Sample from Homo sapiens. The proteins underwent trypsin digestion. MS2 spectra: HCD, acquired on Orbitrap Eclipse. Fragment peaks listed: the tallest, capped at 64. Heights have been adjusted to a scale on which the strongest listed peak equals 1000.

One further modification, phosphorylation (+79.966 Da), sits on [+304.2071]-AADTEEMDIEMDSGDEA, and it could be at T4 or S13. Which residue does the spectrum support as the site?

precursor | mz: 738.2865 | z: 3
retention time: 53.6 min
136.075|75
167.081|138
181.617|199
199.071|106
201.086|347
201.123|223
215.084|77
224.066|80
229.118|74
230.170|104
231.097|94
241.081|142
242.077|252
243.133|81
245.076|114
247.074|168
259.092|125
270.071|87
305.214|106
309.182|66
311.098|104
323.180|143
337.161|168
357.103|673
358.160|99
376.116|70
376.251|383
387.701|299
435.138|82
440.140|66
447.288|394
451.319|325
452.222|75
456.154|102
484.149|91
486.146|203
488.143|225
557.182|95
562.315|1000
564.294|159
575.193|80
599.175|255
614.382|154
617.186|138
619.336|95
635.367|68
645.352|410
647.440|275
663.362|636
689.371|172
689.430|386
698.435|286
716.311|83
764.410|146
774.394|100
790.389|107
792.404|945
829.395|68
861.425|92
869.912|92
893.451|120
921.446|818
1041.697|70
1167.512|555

The modified site is S13, giving [+304.2071]-AADTEEMDIEMDS[+79.9663]GDEA. The modification must be on S13, not on T4, to fit b4 at 663.362, b5 at 792.404 and b6 at 921.446.

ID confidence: firm, 99%
Peak annotations:
ion	m/z
b1 +[+304.2071]-A	376.251
b2 +A	447.288
b3 +D	562.315
b4 +T	663.362
b5 +E	792.404
b6 +E	921.446
b8 +MD	1167.512
y2-H2O	201.086
y6-H3PO4	575.193
b4-H2O	645.352
b5-H2O	774.394
a4	635.367
a5	764.410
a6	893.451
DI-CO internal	201.123
DI internal	229.118
TE internal	231.097
EE-H2O internal	241.081
IE internal	243.133
DE internal	245.076
MD internal	247.074
EE internal	259.092
DIE internal	358.160
EMD internal	376.116
tag ion	305.214